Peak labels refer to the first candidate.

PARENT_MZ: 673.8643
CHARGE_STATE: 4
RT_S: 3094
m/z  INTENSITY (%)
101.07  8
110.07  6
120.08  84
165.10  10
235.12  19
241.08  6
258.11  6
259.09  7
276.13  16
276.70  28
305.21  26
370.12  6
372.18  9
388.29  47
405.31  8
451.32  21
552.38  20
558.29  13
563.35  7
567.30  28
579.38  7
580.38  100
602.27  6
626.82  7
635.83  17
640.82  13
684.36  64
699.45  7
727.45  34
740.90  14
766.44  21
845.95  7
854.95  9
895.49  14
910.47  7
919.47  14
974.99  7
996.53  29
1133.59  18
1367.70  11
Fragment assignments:
- b2, 580.38
- immonium F, 120.08
- y8 2+, 684.36
- b3, 727.45
- y5, 996.53
- y6 2+, 567.30
- intact tag, 305.21
- y3, 766.44
- y1, 451.32
- a2, 552.38
- int PH, 235.12
- y6, 1133.59
- y7 2+, 635.83
- int FQ, 276.13
- y12 2+, 919.47
- y4, 895.49
- y9 2+, 740.90
- y6-H2O 2+, 558.29
- y8, 1367.70
- y11 2+, 854.95
- int PHH, 372.18
- immonium Q, 101.07
- a1, 405.31
- y13-NH3 2+, 974.99
- a3, 699.45
- int EE, 259.09
- y12-H2O 2+, 910.47
- y11-H2O 2+, 845.95
- b2-NH3, 563.35
- y7-H2O 2+, 626.82
- int QE, 258.11
- int PHHTE, 602.27
- immonium H, 110.07
- int EE-H2O, 241.08
Candidates, best first: {"K[TMTpro]FFQEEVIPHHTEWEK[TMTpro]": "98%"}
Calculated mass: 2691.4306 Da | Backbone bonds with an ion: 12 of 15 | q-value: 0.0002 | Measured neutral mass: 2691.428 Da

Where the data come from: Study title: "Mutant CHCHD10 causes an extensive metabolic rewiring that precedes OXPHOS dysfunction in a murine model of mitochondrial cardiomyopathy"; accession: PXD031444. Species: Mus musculus. Digestion protease: trypsin. Acquisition details: instrument Orbitrap Fusion Lumos, fragmentation HCD.